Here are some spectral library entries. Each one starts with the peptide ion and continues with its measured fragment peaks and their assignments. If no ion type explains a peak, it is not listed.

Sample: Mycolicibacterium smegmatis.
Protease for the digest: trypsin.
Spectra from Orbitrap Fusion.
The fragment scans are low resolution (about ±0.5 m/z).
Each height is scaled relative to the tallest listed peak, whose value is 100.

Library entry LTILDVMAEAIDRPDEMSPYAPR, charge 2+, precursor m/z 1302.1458
1162.6 (11%) <y10>
1024.9 (51%) <y18++>
950.5 (34%) <y8>
857.5 (8%) <b8>
821.4 (15%) <y7>
809.7 (24%) <y14++>
690.3 (8%) <y6>
660.2 (100%) <y11++>
655.4 (8%) <b6>
637.4 (8%) <b6-H2O>
603.4 (18%) <y5>
556.3 (9%) <b5>
441.3 (9%) <b4>
328.2 (13%) <b3>
310.2 (22%) <b3-H2O>
300.2 (11%) <a3>
272.2 (26%) <y2>
255.2 (27%) <y2-NH3>
215.2 (13%) <b2>
187.1 (13%) <a2>
175.1 (25%) <y1>
136.2 (9%) <immonium Y>
Chance of being right: 99%

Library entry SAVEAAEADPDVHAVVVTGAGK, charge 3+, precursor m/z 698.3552
1249.8 (14%) <y13>
1037.6 (7%) <y11>
939.6 (7%) <y10 M+1>
938.7 (30%) <y10>
853.8 (18%) <y18++>
818.6 (9%) <y17++>
802.7 (14%) <y9 M+1>
801.6 (21%) <y9>
783.1 (12%) <y16++>
718.6 (18%) <y15++>
631.4 (15%) <y7>
625.6 (100%) <y13++>
532.4 (10%) <y6>
470.0 (29%) <y10++>
458.3 (7%) <b5>
440.2 (10%) <b5-H2O>
433.2 (22%) <y5>
430.2 (9%) <a5>
415.2 (8%) <y5-H2O>
387.1 (14%) <b4>
369.2 (10%) <b4-H2O>
332.2 (8%) <y4>
258.1 (18%) <b3>
204.2 (24%) <y2>
186.1 (7%) <y2-H2O>
159.1 (33%) <b2>
147.1 (13%) <y1>
131.0 (18%) <a2>
Chance of being right: 99%

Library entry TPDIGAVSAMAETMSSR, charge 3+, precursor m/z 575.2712
912.3 (29%) <y8>
782.3 (34%) <y7 M+1>
781.4 (100%) <y7>
763.3 (35%) <y15++ or y7-H2O>
710.4 (83%) <y6>
582.3 (43%) <y5 M+1>
581.2 (92%) <y5>
555.3 (42%) <b6>
537.3 (36%) <b6-H2O>
480.3 (50%) <y4>
362.3 (32%) <b8-H2O++>
349.2 (42%) <y3>
332.2 (70%) <y3-NH3>
314.2 (74%) <b3>
175.1 (79%) <y1 or y3++>
Chance of being right: 99%